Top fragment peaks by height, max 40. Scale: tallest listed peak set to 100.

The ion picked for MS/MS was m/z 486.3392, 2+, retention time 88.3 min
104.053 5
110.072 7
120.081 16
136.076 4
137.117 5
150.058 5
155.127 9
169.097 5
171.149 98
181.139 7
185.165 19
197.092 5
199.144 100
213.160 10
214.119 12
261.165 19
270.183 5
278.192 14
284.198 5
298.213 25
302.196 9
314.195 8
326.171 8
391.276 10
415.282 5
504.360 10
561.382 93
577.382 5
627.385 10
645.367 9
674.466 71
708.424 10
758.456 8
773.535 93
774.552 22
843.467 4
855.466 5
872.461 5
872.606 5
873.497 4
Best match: VVVLGLLPR(+6.02) - 0.99
Elemental formula: C40[13C]6H84N12O10
Theoretical neutral mass: 970.6635 Da
Intensity explained: 76%
Cleavages seen: 8 of 8
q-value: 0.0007
Source protein: Platelet-activating factor acetylhydrolase IB subunit alpha1 (PAFAH1B3, Q15102)
Protein's organism: Homo sapiens
Assigned peaks:
mz,ion
171.149,a2
181.139,y1
185.165,VL-CO internal
199.144,b2
213.160,VL internal
261.165,y2-NH3
270.183,VLG internal
278.192,y2
284.198,LGL internal
298.213,b3
391.276,y3
504.360,y4
561.382,y5
674.466,y6
773.535,y7
872.606,y8

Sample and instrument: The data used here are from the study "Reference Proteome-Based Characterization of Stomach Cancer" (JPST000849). Species of origin: Homo sapiens. Digestion: trypsin. Instrument: Q Exactive, HCD.